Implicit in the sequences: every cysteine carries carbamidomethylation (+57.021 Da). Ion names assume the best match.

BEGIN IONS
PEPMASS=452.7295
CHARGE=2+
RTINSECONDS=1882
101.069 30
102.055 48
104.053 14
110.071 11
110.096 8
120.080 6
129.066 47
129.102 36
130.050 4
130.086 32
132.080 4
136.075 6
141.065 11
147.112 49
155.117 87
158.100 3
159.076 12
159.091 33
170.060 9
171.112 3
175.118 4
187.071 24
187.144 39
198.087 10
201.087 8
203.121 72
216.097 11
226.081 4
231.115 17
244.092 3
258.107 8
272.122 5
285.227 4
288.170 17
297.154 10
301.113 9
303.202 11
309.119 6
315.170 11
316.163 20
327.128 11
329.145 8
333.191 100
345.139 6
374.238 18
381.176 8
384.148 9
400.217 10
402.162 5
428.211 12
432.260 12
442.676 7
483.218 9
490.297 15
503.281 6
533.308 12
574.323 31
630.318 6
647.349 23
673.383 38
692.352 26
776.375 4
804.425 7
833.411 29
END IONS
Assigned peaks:
ion	m/z
y1 +K	147.112
y2 +W	333.191
y3 +V	432.260
y4 +T	533.308
y5 +N	647.349
y7 +GE	833.411
b2 +AG	129.066
b3 +E	258.107
y1-H2O	129.102
y1-NH3	130.086
y2-NH3	316.163
y5-NH3	630.318
y5-H2O(2+)	315.170
a2	101.069
internal GEN	301.113
internal ENT-H2O	327.128
internal ENT	345.139
internal GENT	402.162
imm(E)	102.055
imm(W)	159.091
ID: AGENTVWK
Confidence: very strong
Modifications: none; Calculated mass: 903.4450 Da; Matched intensity: 46%; Bond coverage: 7 of 7; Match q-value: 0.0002; From protein: Chaperone protein HtpG (htpG, A0AA87NRT2); Protein positions: 143-150; Order not fixed by the main ion series: none
Looks chimeric with: VMVAEAGVK/2 at m/z 452.25, with b2 231.115, y3 303.202, y4 374.238, y5 503.281, y7 673.383, y8 804.425

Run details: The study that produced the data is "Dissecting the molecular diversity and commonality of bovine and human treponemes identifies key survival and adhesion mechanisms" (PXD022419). Sample details: material: cell pellet. Protein cleavage by trypsin. Instrument: Q Exactive.